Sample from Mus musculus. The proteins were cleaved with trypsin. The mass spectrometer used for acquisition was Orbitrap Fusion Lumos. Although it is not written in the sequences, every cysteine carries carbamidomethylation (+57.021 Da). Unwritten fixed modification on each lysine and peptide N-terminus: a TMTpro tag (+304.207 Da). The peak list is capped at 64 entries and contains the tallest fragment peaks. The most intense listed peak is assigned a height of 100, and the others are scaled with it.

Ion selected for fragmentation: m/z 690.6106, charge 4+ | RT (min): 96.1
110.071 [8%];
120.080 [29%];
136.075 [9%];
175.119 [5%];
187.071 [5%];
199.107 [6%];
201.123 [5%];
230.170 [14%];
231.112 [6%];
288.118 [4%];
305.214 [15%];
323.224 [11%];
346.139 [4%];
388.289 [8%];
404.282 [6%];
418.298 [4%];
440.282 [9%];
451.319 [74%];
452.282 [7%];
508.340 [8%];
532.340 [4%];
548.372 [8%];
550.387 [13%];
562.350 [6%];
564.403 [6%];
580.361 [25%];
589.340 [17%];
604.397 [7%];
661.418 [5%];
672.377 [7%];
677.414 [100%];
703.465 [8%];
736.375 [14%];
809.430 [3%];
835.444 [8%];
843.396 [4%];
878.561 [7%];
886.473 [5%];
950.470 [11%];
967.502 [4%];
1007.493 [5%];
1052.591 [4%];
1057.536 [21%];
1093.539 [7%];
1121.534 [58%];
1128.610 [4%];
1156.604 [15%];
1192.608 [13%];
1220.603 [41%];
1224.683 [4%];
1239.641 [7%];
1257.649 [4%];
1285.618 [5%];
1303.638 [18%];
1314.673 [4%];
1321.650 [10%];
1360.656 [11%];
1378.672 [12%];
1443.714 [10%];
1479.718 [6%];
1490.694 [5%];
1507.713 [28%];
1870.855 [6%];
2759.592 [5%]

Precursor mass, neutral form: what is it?
That works out to 2758.413 Da: (m/z − 1.00728) × 4.

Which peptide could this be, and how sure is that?
FHM(ox)VDGNVTGEFTDLVPEK (prob. 0.99)

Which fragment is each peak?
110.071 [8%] [imm(H)];
120.080 [29%] [imm(F)];
136.075 [9%] [?];
175.119 [5%] [?];
187.071 [5%] [internal GE];
199.107 [6%] [?];
201.123 [5%] [internal VT];
230.170 [14%] [?];
231.112 [6%] [?];
288.118 [4%] [internal TGE];
305.214 [15%] [whole tag];
323.224 [11%] [?];
346.139 [4%] [?];
388.289 [8%] [?];
404.282 [6%] [?];
418.298 [4%] [?];
440.282 [9%] [?];
451.319 [74%] [y1];
452.282 [7%] [b1];
508.340 [8%] [?];
532.340 [4%] [?];
548.372 [8%] [?];
550.387 [13%] [?];
562.350 [6%] [y2-H2O];
564.403 [6%] [?];
580.361 [25%] [y2];
589.340 [17%] [b2];
604.397 [7%] [?];
661.418 [5%] [?];
672.377 [7%] [b3-CH4SO];
677.414 [100%] [y3];
703.465 [8%] [?];
736.375 [14%] [b3];
809.430 [3%] [?];
835.444 [8%] [b4];
843.396 [4%] [?];
878.561 [7%] [?];
886.473 [5%] [b5-CH4SO];
950.470 [11%] [b5];
967.502 [4%] [?];
1007.493 [5%] [b6];
1052.591 [4%] [?];
1057.536 [21%] [b7-CH4SO];
1093.539 [7%] [a7];
1121.534 [58%] [b7];
1128.610 [4%] [?];
1156.604 [15%] [b8-CH4SO];
1192.608 [13%] [a8];
1220.603 [41%] [b8];
1224.683 [4%] [?];
1239.641 [7%] [?];
1257.649 [4%] [b9-CH4SO];
1285.618 [5%] [?];
1303.638 [18%] [b9-H2O];
1314.673 [4%] [b10-CH4SO];
1321.650 [10%] [b9];
1360.656 [11%] [b10-H2O];
1378.672 [12%] [b10];
1443.714 [10%] [b11-CH4SO];
1479.718 [6%] [a11];
1490.694 [5%] [b11-NH3];
1507.713 [28%] [b11];
1870.855 [6%] [b14];
2759.592 [5%] [?]

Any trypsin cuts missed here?
No missed sites.

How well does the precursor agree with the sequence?
Error in ppm: 0.0 (calculated m/z 690.6106).

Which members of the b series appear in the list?
b1, b2, b3, b4, b5, b6, b7, b8, b9, b10, b11 and b14.

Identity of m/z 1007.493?
m/z 1007.493 is due to b6, that is, the first 6 residues (FHMVDG), charge 1+.